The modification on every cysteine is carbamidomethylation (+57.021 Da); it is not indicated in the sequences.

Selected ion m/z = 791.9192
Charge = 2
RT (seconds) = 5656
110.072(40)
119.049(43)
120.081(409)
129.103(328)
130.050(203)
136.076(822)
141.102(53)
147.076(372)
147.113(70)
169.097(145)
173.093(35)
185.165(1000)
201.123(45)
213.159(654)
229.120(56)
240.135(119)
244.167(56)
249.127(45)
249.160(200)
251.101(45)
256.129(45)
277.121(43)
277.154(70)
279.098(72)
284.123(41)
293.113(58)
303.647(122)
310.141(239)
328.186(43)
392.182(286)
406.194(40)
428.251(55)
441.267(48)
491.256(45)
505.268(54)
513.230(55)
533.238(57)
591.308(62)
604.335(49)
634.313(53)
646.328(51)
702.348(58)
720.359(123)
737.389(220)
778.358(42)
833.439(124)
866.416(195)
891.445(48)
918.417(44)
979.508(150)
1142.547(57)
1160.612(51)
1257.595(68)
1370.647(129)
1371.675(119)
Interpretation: LVLDYIEKEGLYQ
Confidence in the match: 99%
Modifications: none
Error: -3.3 ppm
Matched intensity: 67%
Backbone bonds with an ion: 9 of 12
Protein: Probable nicotinate-nucleotide adenylyltransferase (nadD, Q8DSI6)
Observed mass: 1581.824 Da
Order not fixed by the main ion series: L1-V2, K8-G10
Peak annotations:
y1-NH3	130.050
imm Y	136.076
y1	147.076
a2	185.165
int LD-CO	201.123
b2	213.159
int LD	229.120
int YI-CO	249.160
int DY-CO	251.101
int YI	277.154
int DY	279.098
y2-NH3	293.113
y2	310.141
int VLD	328.186
int LDY	392.182
y3-NH3	406.194
int KEGL	428.251
b4	441.267
int LDYI	505.268
b5	604.335
y6-NH3	720.359
y6	737.389
y7	866.416
y8	979.508
b10	1160.612
y10	1257.595

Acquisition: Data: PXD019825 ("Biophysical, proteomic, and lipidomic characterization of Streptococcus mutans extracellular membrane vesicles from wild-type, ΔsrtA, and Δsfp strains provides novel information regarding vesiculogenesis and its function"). organism=Streptococcus mutans serotype C. Conditions of this sample: material: cytoplasmic membrane; medium: Terleckyj defined medium; genotype: sfp deletion. The sample was digested using trypsin. Spectra were acquired on Q Exactive HF.